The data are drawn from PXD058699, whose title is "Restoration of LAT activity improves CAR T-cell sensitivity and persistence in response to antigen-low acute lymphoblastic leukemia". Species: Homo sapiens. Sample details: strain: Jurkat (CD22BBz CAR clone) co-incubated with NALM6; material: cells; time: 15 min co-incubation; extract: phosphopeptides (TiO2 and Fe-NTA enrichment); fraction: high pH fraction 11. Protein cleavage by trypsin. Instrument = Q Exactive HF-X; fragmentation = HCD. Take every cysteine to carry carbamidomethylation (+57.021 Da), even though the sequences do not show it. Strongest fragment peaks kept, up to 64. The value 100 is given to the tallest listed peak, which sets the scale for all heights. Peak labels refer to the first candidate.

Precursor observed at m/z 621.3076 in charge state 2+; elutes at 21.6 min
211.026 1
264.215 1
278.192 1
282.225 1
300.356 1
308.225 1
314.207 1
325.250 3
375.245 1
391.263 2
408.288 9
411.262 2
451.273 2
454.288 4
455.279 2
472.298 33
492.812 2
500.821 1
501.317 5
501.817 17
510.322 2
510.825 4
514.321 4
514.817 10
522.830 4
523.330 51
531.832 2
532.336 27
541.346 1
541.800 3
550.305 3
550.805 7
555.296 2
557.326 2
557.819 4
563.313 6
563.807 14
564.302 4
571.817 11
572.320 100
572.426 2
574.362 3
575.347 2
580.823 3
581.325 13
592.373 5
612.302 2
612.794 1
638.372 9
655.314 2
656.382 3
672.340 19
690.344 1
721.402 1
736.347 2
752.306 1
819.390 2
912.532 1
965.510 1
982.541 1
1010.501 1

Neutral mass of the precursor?
The value is 1240.601 Da, the product of (m/z − 1.00728) and 2.

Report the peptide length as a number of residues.
The peptide has 9 residues.

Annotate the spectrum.
278.192 -> y2+ +PR[+6.0201], 375.245 -> y3+ +P, 472.298 -> y4+ +P, 736.347 -> y6+ +PS[+79.9663], 325.250 -> b2+ +R[+6.0201]R[+6.0201], 454.288 -> y4-H2O+, 638.372 -> y6-H3PO4+, 819.390 -> y7-H3PO4+, 308.225 -> b2-NH3+, 408.288 -> b3-H3PO4+, 672.340 -> b5-H3PO4+, 752.306 -> b5-H2O+, 572.320 -> precursor-H3PO4++, 612.302 -> precursor-H2O++, 612.794 -> precursor-NH3++

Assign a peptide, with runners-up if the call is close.
R[+6.0201]R[+6.0201]T[+79.9663]PS[+79.9663]PPPR[+6.0201]
Estimated probability: 99%

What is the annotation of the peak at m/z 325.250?
Ion b2+ is the peak at m/z 325.250: the first 2 residues (RR), charge 1+.

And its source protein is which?
Serine/arginine repetitive matrix protein 1 (SRRM1, Q8IYB3), residues 579 to 587.

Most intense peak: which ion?
The peak at m/z 572.320 belongs to precursor-H3PO4++, i.e. the whole peptide after loss of phosphoric acid.